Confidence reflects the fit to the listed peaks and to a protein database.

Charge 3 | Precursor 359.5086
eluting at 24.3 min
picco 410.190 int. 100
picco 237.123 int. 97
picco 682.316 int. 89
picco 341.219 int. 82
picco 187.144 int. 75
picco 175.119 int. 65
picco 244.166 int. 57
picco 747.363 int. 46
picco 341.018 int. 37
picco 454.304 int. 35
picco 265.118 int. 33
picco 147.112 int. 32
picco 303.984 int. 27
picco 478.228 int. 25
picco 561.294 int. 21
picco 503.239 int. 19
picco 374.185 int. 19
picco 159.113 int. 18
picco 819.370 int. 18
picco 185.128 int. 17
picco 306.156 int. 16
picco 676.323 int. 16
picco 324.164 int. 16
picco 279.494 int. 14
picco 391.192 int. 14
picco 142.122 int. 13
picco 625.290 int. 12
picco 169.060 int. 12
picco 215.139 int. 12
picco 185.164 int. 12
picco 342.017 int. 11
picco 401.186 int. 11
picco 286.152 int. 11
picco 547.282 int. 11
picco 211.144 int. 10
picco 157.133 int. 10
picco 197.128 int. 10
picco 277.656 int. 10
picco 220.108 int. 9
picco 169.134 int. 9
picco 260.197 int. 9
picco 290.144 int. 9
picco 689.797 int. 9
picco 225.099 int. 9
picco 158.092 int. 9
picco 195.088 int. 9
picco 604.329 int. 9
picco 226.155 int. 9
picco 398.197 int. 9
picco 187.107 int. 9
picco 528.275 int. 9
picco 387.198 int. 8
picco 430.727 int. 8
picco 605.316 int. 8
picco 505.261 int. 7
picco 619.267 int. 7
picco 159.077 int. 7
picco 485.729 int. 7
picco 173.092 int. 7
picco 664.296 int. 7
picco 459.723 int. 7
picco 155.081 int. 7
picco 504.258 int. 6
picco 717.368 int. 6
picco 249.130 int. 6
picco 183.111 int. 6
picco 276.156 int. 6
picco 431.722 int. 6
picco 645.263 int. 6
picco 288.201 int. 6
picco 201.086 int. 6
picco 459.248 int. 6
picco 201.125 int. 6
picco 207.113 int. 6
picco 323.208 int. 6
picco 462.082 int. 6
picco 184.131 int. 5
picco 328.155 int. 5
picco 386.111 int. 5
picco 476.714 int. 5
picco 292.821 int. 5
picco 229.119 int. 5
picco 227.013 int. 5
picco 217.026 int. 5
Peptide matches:
* ASVHGFSTDR | 0.99
Modified residues: none; Elemental formula: C45H69N15O16; Calculated monoisotopic mass: 1075.5047 Da; Mass error: -0.6 ppm; Matched intensity: 29%; Bond coverage: 9 of 9; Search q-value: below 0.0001; Organism: Bos taurus; Measured neutral mass: 1075.504 Da
Marked peaks: 158.092 y1-NH3+; 159.077 b2+; 175.119 y1+; 290.144 y2+; 306.156 int. SVH-H2O; 324.164 int. SVH; 391.192 y3+; 401.186 y7-H2O++; 410.190 y7++; 459.723 y8++; 478.228 y4+; 503.239 y9++; 625.290 y5+; 664.296 y6-H2O+; 682.316 y6+; 819.370 y7+

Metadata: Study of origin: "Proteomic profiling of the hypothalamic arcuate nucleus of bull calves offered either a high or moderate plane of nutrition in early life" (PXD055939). The sample originates from Bos taurus. Tissue homogenised with beads, protein extracted and digested with the PreOmics iST kit; peptides in 3% acetonitrile/0.1% formic acid analysed by label-free nanoLC-MS/MS on an M-Class UPLC coupled to a Q Exactive HF-X; MaxQuant/Andromeda search. Sample details: material: hypothalamic arcuate nucleus. The protease used was trypsin. The experiment used HCD for fragmentation.